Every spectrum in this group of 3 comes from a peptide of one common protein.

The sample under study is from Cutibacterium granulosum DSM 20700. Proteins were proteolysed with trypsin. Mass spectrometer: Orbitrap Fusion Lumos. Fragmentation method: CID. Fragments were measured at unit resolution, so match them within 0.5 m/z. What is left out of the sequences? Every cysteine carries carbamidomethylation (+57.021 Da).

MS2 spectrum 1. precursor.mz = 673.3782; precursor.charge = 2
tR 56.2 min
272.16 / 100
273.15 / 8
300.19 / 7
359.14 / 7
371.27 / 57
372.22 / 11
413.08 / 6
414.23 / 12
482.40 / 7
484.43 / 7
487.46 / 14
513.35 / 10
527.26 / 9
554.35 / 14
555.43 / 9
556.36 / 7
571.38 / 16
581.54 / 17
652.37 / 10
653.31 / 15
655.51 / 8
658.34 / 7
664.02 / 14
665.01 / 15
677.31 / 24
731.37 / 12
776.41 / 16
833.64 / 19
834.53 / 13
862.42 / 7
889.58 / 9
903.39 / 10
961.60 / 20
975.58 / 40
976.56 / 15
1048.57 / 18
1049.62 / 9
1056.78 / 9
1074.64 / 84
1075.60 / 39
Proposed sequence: ALISQYDALVPR (confidence 0.99)
What each peak is: 272.16 = y2, 371.27 = y3, 372.22 = y3 M+1, 484.43 = y4, 513.35 = b5, 555.43 = y5, 581.54 = y10++, 658.34 = b6-H2O, 833.64 = y7, 834.53 = y7 M+1, 862.42 = b8, 961.60 = y8, 975.58 = b9, 976.56 = b9 M+1, 1048.57 = y9, 1049.62 = y9 M+1, 1074.64 = b10, 1075.60 = b10 M+1

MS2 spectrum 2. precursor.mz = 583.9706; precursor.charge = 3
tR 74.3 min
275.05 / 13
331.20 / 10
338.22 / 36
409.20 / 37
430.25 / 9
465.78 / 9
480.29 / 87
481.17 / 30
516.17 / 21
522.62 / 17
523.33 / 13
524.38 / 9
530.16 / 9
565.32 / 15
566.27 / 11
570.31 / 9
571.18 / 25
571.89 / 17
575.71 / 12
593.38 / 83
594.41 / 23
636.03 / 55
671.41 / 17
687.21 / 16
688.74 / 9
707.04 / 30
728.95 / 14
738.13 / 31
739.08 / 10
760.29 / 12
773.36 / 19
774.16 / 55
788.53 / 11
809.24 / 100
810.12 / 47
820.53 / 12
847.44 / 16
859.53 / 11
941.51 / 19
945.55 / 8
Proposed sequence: ERMDDLVANLLAAYR (confidence 0.99)
What each peak is: 338.22 = y2, 409.20 = y3, 430.25 = b7++, 465.78 = b8++, 480.29 = y4, 481.17 = y4 M+1, 570.31 = b10-H2O++, 593.38 = y5, 594.41 = y5 M+1, 636.03 = b11++, 671.41 = b12++, 707.04 = b13++, 760.29 = b6, 788.53 = b14++, 820.53 = y7, 859.53 = b7

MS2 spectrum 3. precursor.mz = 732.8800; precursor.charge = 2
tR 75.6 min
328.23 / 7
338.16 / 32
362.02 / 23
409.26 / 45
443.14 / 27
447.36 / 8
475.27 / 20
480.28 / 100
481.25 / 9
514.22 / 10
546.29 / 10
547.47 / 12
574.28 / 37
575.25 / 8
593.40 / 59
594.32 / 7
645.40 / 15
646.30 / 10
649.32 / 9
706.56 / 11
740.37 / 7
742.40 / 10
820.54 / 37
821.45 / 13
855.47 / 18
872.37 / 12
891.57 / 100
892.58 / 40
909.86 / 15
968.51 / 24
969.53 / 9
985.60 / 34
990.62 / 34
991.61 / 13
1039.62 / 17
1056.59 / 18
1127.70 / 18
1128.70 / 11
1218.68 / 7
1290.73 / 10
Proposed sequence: MDDLVANLLAAYR (confidence 0.99)
What each peak is: 338.16 = y2, 362.02 = b3, 409.26 = y3, 475.27 = b4, 480.28 = y4, 481.25 = y4 M+1, 546.29 = a5, 574.28 = b5, 575.25 = b5 M+1, 593.40 = y5, 594.32 = y5 M+1, 645.40 = b6, 706.56 = y6, 742.40 = b7-NH3, 820.54 = y7, 821.45 = y7 M+1, 855.47 = b8-NH3, 872.37 = b8, 891.57 = y8, 892.58 = y8 M+1, 968.51 = b9-NH3, 969.53 = b9-NH3 M+1, 985.60 = b9, 990.62 = y9, 991.61 = y9 M+1, 1039.62 = b10-NH3, 1056.59 = b10, 1127.70 = b11, 1128.70 = b11 M+1, 1218.68 = y11, 1290.73 = b12

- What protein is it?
  Peptidase M13 (L860_01010, A0A9X5LUL2).

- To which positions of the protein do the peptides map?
  ERMDDLVANLLAAYR (355-369), MDDLVANLLAAYR (357-369), ALISQYDALVPR (530-541).

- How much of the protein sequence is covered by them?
  Coverage by residue: 27 of 662 (4%).